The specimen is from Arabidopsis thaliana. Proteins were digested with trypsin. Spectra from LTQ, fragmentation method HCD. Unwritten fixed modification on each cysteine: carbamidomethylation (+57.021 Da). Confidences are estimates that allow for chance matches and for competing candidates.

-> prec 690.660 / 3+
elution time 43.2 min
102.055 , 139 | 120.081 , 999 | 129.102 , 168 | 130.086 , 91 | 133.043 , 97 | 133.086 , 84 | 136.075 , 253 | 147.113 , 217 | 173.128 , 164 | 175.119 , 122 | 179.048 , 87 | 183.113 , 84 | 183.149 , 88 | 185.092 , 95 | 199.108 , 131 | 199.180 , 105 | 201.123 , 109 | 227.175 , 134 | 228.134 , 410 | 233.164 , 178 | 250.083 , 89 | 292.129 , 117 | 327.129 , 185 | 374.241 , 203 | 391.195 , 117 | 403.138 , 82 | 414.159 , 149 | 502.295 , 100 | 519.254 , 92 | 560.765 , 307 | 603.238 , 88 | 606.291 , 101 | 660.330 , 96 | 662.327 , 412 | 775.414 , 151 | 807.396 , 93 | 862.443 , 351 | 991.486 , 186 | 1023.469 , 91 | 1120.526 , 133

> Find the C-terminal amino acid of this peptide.
That is lysine (K).

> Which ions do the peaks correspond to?
102.055: imm E | 120.081: imm F | 129.102: y(1)-H2O+ | 130.086: y(1)-NH3+ | 133.043: imm C(cam) | 136.075: imm Y | 147.113: y(1)+ | 173.128: int(SL-CO) | 183.113: int(SL-H2O) | 185.092: int(SP) | 201.123: int(SL) | 228.134: b(2)+ | 292.129: int(YQ) | 327.129: int(PND) | 374.241: y(3)+ | 391.195: b(3)+ | 403.138: int(CQN) | 414.159: int(SPND) | 502.295: y(4)+ | 519.254: b(4)+ | 603.238: int(PNDFE) | 606.291: b(5)+ | 662.327: y(5)+ | 775.414: y(6)+ | 862.443: y(7)+ | 991.486: y(8)+

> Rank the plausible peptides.
LNYQSPNDFESLCQNLK (high)

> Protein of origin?
Long chain acyl-CoA synthetase 2 (LACS2, Q9XIA9), residues 577 to 593 (shared; other genes: 2).